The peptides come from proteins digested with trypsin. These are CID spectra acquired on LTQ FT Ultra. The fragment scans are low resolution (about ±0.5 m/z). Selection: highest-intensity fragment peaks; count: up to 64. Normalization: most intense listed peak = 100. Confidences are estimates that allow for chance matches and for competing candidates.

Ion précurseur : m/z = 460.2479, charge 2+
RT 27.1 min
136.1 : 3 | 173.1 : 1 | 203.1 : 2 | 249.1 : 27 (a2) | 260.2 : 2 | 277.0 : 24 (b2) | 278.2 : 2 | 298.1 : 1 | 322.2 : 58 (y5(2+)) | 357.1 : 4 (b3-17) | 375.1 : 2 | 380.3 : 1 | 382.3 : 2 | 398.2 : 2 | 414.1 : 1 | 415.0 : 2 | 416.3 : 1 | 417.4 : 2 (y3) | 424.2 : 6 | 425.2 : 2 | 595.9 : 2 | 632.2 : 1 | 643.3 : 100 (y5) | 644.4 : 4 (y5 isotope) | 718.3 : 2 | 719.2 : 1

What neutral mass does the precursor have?
The calculation (m/z − 1.00728) × 2 returns 918.481 Da.

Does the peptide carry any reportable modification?
No, there is none to report.

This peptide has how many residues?
7 amino acid residues.

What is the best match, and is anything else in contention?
{"YIPEELR": "very likely, 90%"}

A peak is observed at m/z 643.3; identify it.
m/z 643.3 is assigned as y5, that is, the last 5 residues (PEELR), charge 1+.